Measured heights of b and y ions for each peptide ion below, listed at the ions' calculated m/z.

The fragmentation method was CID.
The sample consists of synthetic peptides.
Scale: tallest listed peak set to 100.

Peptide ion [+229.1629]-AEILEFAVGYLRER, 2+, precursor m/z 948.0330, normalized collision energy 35
(1720.947,56) = b13
(1591.905,8) = b12
(1465.816,14) = y12
(1435.803,6) = b11
(1352.732,14) = y11
(1322.719,8) = b10
(1239.648,14) = y10
(1159.656,14) = b9
(1110.605,47) = y9
(1102.635,31) = b8
(1003.566,33) = b7
(963.537,11) = y8
(932.529,50) = b6
(892.500,36) = y7
(860.977,100) = b13++
(797.933,11) = y13++
(796.456,19) = b12++
(793.432,19) = y6
(785.461,83) = b5
(736.410,11) = y5
(733.412,31) = y12++
(676.870,8) = y11++
(656.418,39) = b4
(620.328,8) = y10++
(573.347,6) = y4
(555.806,3) = y9++
(543.334,31) = b3
(460.263,3) = y3
(430.250,42) = b2
(304.162,3) = y2
(301.207,8) = b1

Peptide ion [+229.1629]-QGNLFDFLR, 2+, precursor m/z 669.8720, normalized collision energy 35
(1164.625,12) = b8
(1051.541,12) = b7
(981.515,13) = y8
(924.494,2) = y7
(904.473,100) = b6
(810.451,2) = y6
(789.446,9) = b5
(697.367,3) = y5
(642.377,11) = b4
(550.298,3) = y4
(529.293,7) = b3
(435.271,92) = y3
(415.250,2) = b2
(358.229,9) = b1
(288.203,1) = y2

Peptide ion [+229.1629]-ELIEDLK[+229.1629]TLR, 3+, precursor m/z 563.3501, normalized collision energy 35
(829.450,36) = b5
(757.466,10) = b9++
(714.424,6) = b4
(700.924,3) = b8++
(665.419,2) = y9++
(650.400,2) = b7++
(585.381,3) = b3
(487.813,12) = y6++
(472.297,3) = b2
(430.300,100) = y5++
(359.213,2) = b1
(175.119,3) = y1

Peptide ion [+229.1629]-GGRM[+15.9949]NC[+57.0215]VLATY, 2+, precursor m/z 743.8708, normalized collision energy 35
(1204.613,8) = b9
(1200.550,1) = y10
(1133.576,11) = b8
(1020.492,8) = b7
(840.392,3) = y7
(761.393,3) = b5
(726.349,16) = y6
(653.334,100) = b10++
(647.350,2) = b4
(602.810,71) = b9++
(600.779,6) = y10++
(572.268,2) = y9++
(567.292,65) = b8++
(566.318,2) = y5
(510.749,21) = b7++
(500.314,5) = b3
(467.250,2) = y4
(461.215,6) = b6++
(381.200,2) = b5++
(354.166,2) = y3
(344.213,2) = b2
(283.129,8) = y2

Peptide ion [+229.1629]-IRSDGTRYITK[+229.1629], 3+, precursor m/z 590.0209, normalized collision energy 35
(753.471,14) = y4
(713.404,1) = y10++
(701.414,61) = b4
(696.893,6) = b10++
(646.370,1) = b9++
(635.354,3) = y9++
(534.324,100) = y7++
(508.296,11) = b7++
(505.813,2) = y6++
(499.355,8) = b2
(477.323,11) = y2
(455.290,2) = y5++
(430.245,1) = b6++
(377.239,2) = y4++
(376.276,10) = y1
(351.211,4) = b4++